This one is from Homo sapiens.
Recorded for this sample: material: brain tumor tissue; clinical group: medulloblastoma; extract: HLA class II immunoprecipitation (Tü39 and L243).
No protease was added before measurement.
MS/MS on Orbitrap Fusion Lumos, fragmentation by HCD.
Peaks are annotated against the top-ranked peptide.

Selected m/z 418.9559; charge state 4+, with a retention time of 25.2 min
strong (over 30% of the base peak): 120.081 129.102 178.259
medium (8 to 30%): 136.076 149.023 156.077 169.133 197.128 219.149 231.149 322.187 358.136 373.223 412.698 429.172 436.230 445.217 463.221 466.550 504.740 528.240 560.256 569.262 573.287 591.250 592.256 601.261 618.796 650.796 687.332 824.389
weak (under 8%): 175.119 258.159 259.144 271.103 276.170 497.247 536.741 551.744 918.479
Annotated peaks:
175.119 y1
322.187 y2
436.230 y3
573.287 y4
687.332 y5
824.389 y6
412.698 y6++
463.221 y7++
536.741 y8++
601.261 y9++
650.796 y10++
466.550 y11+++
276.170 b2
373.223 b3
504.740 y8-CH4SO++
569.262 y9-CH4SO++
592.256 y9-H2O++
618.796 y10-CH4SO++
258.159 b2-H2O
259.144 b2-NH3
120.081 Imm-F
Ranking: {"KFPVEM(ox)THNHNFR": "99%"}
Modifications: oxidation on M6
Mass error: +0.3 ppm
Share of listed intensity explained: 40%
Cleavages seen: 11 of 12
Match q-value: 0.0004
Order taken from the database: K1-F2
Probably co-isolated: KRDNYQIKVVASDH [z=4] - y1 156.077, y2 271.103, y3 358.136, y4 429.172, y5 528.240, b7 918.479